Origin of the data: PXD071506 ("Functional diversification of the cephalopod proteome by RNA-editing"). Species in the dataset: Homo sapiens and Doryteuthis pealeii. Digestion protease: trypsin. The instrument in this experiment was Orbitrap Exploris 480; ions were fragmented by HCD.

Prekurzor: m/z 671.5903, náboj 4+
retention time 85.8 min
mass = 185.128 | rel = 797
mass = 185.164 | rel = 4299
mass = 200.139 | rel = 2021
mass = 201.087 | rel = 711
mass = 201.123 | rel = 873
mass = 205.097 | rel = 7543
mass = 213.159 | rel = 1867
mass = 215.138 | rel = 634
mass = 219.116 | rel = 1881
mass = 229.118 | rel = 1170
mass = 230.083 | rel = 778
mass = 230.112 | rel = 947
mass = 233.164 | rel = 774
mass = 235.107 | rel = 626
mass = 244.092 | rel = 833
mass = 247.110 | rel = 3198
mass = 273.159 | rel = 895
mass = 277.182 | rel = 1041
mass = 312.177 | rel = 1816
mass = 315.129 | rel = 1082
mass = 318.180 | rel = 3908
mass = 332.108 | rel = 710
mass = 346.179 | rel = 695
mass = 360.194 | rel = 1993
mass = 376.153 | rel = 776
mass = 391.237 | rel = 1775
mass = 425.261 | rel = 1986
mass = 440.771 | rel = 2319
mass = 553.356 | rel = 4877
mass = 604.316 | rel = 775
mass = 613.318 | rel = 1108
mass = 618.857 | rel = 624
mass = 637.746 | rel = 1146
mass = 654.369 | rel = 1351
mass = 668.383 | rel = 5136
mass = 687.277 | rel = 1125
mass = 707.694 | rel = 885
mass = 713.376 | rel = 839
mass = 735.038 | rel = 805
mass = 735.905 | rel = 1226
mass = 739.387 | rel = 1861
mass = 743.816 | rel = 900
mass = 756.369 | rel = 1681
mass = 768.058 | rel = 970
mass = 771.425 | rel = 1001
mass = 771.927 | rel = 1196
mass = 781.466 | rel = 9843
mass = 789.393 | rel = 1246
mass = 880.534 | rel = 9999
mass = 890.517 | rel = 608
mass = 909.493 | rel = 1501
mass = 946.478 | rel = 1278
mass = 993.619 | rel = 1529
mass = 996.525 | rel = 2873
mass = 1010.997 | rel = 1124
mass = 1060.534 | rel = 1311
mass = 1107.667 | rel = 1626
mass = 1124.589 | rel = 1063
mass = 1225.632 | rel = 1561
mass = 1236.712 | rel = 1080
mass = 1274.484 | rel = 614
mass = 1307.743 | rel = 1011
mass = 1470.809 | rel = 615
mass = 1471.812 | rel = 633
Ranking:
1. GFLVM(ox)VEC(cys)KAYAENIVIDKLHR, high
PTMs: oxidation on M5 and cysteinylation on C8; Theoretical neutral mass: 2682.3332 Da; Precursor error: -0.4 ppm; Bond coverage: 18 of 21; Source protein: Na+/K+ ATPase beta subunit (A4LAB0); Location: 269-290; Neutral mass: 2682.332 Da; Order not fixed by the main ion series: G1-F2, C8-K9, H21-R22
Ions assigned: LV-CO internal = 185.164, KA internal = 200.139, AE internal = 201.087, VE-CO internal = 201.123, b2+ = 205.097, LV internal = 213.159, VM(ox)-CO internal = 219.116, VE internal = 229.118, AY internal = 235.107, EN internal = 244.092, VM(ox) internal = 247.110, y4++ = 277.182, y2+ = 312.177, AEN internal = 315.129, b3+ = 318.180, VM(ox)V internal = 346.179, LVM(ox) internal = 360.194, M(ox)VE internal = 376.153, y6++ = 391.237, y3+ = 425.261, y7++ = 440.771, y4+ = 553.356, y10++ = 618.857, y11++ = 654.369, y5+ = 668.383, y12++ = 735.905, y18+++ = 756.369, y13++ = 771.425, y13++ isotope = 771.927, y6+ = 781.466, y19+++ = 789.393, y7+ = 880.534, y15++ = 946.478, y8+ = 993.619, y16++ = 1010.997, y17++ = 1060.534, y9+ = 1107.667, y10+ = 1236.712, y11+ = 1307.743, y12+ = 1470.809, y12+ isotope = 1471.812